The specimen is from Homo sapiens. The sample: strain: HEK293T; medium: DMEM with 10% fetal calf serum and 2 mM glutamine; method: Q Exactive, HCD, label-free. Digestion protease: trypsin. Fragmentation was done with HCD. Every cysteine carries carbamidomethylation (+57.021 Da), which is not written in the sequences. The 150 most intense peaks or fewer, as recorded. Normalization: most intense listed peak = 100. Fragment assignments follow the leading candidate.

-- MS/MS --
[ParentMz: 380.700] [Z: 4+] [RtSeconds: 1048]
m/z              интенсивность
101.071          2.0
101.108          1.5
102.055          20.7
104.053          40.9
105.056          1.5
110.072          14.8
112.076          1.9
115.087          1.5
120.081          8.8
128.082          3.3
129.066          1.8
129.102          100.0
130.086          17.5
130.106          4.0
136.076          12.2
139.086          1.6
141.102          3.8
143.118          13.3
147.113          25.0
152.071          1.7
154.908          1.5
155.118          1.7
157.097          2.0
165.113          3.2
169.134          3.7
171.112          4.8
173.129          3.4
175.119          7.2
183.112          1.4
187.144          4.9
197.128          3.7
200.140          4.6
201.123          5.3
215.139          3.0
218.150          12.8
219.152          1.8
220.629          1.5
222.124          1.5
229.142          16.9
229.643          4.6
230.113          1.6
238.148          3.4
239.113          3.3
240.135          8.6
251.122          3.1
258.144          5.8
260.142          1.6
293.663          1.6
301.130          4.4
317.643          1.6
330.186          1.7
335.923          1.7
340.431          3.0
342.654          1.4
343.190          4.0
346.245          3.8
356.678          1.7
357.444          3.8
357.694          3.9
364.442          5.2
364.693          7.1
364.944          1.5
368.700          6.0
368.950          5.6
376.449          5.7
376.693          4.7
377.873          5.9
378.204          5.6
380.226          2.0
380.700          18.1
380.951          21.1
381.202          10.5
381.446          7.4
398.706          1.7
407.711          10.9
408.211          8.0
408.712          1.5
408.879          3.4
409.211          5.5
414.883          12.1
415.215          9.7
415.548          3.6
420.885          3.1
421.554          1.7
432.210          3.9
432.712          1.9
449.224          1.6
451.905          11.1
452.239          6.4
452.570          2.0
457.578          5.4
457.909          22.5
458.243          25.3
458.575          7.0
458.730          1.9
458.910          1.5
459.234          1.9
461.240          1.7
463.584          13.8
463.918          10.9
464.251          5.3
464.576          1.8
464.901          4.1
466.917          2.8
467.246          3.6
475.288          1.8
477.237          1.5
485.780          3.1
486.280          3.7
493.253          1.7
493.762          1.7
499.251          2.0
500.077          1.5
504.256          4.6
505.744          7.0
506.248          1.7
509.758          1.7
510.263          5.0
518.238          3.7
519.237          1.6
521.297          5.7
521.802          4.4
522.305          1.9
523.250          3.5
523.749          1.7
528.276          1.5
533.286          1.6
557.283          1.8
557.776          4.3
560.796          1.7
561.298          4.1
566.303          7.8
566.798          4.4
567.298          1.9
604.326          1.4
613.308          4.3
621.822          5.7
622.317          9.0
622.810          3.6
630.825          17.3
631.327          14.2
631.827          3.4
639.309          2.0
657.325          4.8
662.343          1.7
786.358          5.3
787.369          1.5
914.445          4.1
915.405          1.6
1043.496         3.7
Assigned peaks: y1 +K at 147.11; y2 +A at 218.15; y3 +K at 346.25; y4 +E at 475.29; y4++ at 238.15; y5 +E at 604.33; y8++ +REE at 509.76; y9++ +L at 566.30; y9+++ at 377.87; y10++ +E at 630.83; y10+++ at 420.89; y11+++ +K at 463.58; b2 +MK at 260.14; b7++ at 458.73; b8++ +E at 523.25; y1-H2O at 129.10; y1-NH3 at 130.09; y2-H2O at 200.14; y2-NH3 at 201.12; y3-NH3++ at 165.11; y4-H2O++ at 229.14; y5-H2O++ at 293.66; y10-H2O++ at 621.82; y10-NH3++ at 622.32; precursor++++ at 380.70; ELRE internal at 528.28; immonium K at 101.11; immonium E at 102.06; immonium M at 104.05; immonium M isotope at 105.06; y1-H2O isotope at 130.11; y2 isotope at 219.15; y4-H2O++ isotope at 229.64; y9+++ isotope at 378.20; precursor++++ isotope at 380.95; precursor++++ 2nd isotope at 381.20; b7++ isotope at 459.23; y11+++ isotope at 463.92; y11+++ 2nd isotope at 464.25; b8++ isotope at 523.75; y10++ isotope at 631.33; y10++ 2nd isotope at 631.83
Peptide matches:
* MKELREEEEKAK (confidence 99%)
Calculated mass: 1518.7712 Da; Backbone bonds with an ion: 9 of 11; Source protein: Zinc finger matrin-type protein 2 (ZMAT2, Q96NC0); Residues: 146-157